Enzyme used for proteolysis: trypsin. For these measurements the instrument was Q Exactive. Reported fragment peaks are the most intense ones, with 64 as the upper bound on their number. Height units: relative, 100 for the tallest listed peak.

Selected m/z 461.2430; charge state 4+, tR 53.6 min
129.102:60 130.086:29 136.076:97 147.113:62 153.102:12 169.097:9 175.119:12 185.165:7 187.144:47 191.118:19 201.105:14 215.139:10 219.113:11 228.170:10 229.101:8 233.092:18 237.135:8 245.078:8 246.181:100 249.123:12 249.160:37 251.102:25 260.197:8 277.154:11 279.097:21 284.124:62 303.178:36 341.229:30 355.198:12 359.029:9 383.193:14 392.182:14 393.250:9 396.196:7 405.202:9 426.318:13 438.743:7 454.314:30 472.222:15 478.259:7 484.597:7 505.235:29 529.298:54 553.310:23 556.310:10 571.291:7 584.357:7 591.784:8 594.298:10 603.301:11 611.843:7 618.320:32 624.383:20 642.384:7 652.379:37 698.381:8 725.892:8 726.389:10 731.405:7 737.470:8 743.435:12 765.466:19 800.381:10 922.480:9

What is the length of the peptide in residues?
Length: 16 residues.

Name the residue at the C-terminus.
K, lysine.

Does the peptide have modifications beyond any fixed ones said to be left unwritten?
The answer is no.

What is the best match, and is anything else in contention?
LYDPMKDVHTLPADVK
Confidence: very high, 99%
Also possible: none found

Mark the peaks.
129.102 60 y1-H2O
130.086 29 y1-NH3
136.076 97 Y immonium
147.113 62 y1
153.102 12 ?
169.097 9 ?
175.119 12 ?
185.165 7 ?
187.144 47 ?
191.118 19 ?
201.105 14 ?
215.139 10 ?
219.113 11 ?
228.170 10 y2-H2O
229.101 8 ?
233.092 18 ?
237.135 8 ?
245.078 8 ?
246.181 100 y2
249.123 12 ?
249.160 37 a2
251.102 25 ?
260.197 8 ?
277.154 11 b2
279.097 21 ?
284.124 62 int(PAD)
303.178 36 ?
341.229 30 ?
355.198 12 ?
359.029 9 ?
383.193 14 int(PADV)
392.182 14 b3
393.250 9 ?
396.196 7 ?
405.202 9 ?
426.318 13 ?
438.743 7 ?
454.314 30 ?
472.222 15 int(DPMK)
478.259 7 ?
484.597 7 ?
505.235 29 ?
529.298 54 y5
553.310 23 ?
556.310 10 ?
571.291 7 int(PMKDV)
584.357 7 ?
591.784 8 b10-H2O^2
594.298 10 ?
603.301 11 ?
611.843 7 y11^2
618.320 32 ?
624.383 20 ?
642.384 7 y6
652.379 37 ?
698.381 8 ?
725.892 8 y13^2
726.389 10 y13^2 iso1
731.405 7 ?
737.470 8 ?
743.435 12 y7
765.466 19 ?
800.381 10 ?
922.480 9 ?

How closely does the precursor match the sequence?
m/z calculated: 461.2421. Resulting error: +1.9 ppm.

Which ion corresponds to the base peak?
m/z 246.181 is labelled y2, which refers to the last 2 residues (VK), charge 1+.

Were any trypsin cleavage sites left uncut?
Total missed: 1 (after K6).

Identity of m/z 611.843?
At m/z 611.843 the ion is y11^2, which denotes the last 11 residues (KDVHTLPADVK), charge 2+.